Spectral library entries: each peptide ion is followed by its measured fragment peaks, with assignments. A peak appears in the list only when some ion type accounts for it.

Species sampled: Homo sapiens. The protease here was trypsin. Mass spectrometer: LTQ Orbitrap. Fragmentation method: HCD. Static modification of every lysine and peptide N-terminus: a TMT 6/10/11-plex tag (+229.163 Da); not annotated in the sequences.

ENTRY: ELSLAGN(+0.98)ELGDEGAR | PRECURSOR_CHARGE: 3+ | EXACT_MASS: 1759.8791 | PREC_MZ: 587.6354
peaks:
mz:230.171 int:999 (intact tag),
mz:604.268 int:250 (y6),
mz:175.119 int:236 (y1),
mz:672.414 int:209 (b4),
mz:432.221 int:182 (y4),
mz:915.500 int:127 (b7),
mz:472.298 int:107 (b2),
mz:359.214 int:98 (b1),
mz:303.178 int:94 (y3),
mz:541.318 int:87 (b3-H2O),
mz:158.093 int:87 (y1-NH3),
mz:717.353 int:81 (y7),
mz:743.452 int:72 (b5),
mz:331.218 int:62 (a1),
mz:644.421 int:51 (a4),
mz:112.087 int:40 (imm. R-NH3),
mz:800.473 int:40 (b6),
mz:444.302 int:38 (a2),
mz:654.403 int:37 (b4-H2O),
mz:244.093 int:36 (int(AGN(+0.98))),
mz:302.099 int:36 (int(GN(+0.98)E)),
mz:286.151 int:33 (y3-NH3),
mz:1044.545 int:31 (b8),
mz:547.248 int:29 (y5),
mz:531.334 int:28 (a3),
mz:414.211 int:28 (y4-H2O)
END
Match confidence: 0.99

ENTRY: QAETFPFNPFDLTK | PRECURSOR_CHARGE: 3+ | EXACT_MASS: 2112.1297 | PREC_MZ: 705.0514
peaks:
mz:659.357 int:999 (b4),
mz:806.425 int:932 (b5),
mz:120.081 int:853 (imm. F),
mz:477.324 int:753 (y2),
mz:217.134 int:729 (int(FP-CO)),
mz:558.309 int:600 (b3),
mz:590.408 int:525 (y3),
mz:376.276 int:486 (y1),
mz:230.171 int:470 (intact tag),
mz:360.155 int:394 (int(PFD)),
mz:778.430 int:373 (a5),
mz:641.347 int:364 (b4-H2O),
mz:949.556 int:327 (y6),
mz:245.129 int:310 (int(FP)),
mz:359.172 int:299 (int(PFN)),
mz:788.415 int:272 (b5-H2O),
mz:358.229 int:263 (b1),
mz:852.504 int:245 (y5),
mz:429.266 int:203 (b2),
mz:631.364 int:131 (a4),
mz:1050.545 int:107 (b7),
mz:1164.590 int:105 (b8),
mz:530.315 int:95 (a3),
mz:1022.553 int:77 (a7),
mz:330.234 int:72 (a1),
mz:687.423 int:68 (y4-H2O),
mz:903.477 int:44 (b6),
mz:834.494 int:41 (y5-H2O),
mz:401.272 int:41 (a2),
mz:572.398 int:40 (y3-H2O),
mz:263.103 int:36 (int(FD)),
mz:459.314 int:32 (y2-H2O),
mz:475.283 int:30 (y6++),
mz:474.199 int:30 (int(NPFD)),
mz:931.546 int:30 (y6-H2O),
mz:1136.597 int:26 (a8),
mz:1063.601 int:26 (y7),
mz:262.120 int:25 (int(FN))
END
Match confidence: 0.99

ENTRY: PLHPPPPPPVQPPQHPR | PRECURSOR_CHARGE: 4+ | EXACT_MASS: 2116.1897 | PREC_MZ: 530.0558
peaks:
mz:386.239 int:999 (b5++),
mz:731.395 int:737 (y6),
mz:577.366 int:655 (b3),
mz:337.713 int:550 (b4++),
mz:634.342 int:433 (y5),
mz:110.071 int:334 (imm. H),
mz:434.766 int:326 (b6++),
mz:440.307 int:273 (b2),
mz:289.187 int:229 (b3++),
mz:272.172 int:203 (y2),
mz:549.371 int:178 (a3),
mz:255.145 int:157 (y2-NH3),
mz:230.170 int:148 (intact tag),
mz:366.201 int:145 (y6++),
mz:483.292 int:137 (b7++),
mz:842.427 int:129 (y7-NH3),
mz:175.119 int:123 (y1),
mz:195.113 int:118 (int(PP)),
mz:412.312 int:108 (a2),
mz:317.674 int:102 (y5++),
mz:167.118 int:96 (int(PP-CO)),
mz:460.230 int:93 (int(PPQH)),
mz:714.368 int:90 (y6-NH3),
mz:409.231 int:86 (y3),
mz:859.453 int:82 (y7),
mz:488.288 int:73 (int(PPPPV)),
mz:363.178 int:73 (int(PQH)),
mz:537.289 int:68 (y4),
mz:389.218 int:64 (int(PPPP)),
mz:576.818 int:57 (y10++),
mz:674.420 int:55 (b4),
mz:226.119 int:52 (int(QP)),
mz:391.234 int:51 (int(PPPV)),
mz:617.313 int:48 (y5-NH3),
mz:392.204 int:47 (y3-NH3),
mz:422.242 int:45 (int(PPVQ)),
mz:531.818 int:42 (b8++),
mz:323.171 int:40 (int(QPP)),
mz:294.181 int:40 (int(PPV)),
mz:1055.575 int:39 (y9)
END
Match confidence: 0.99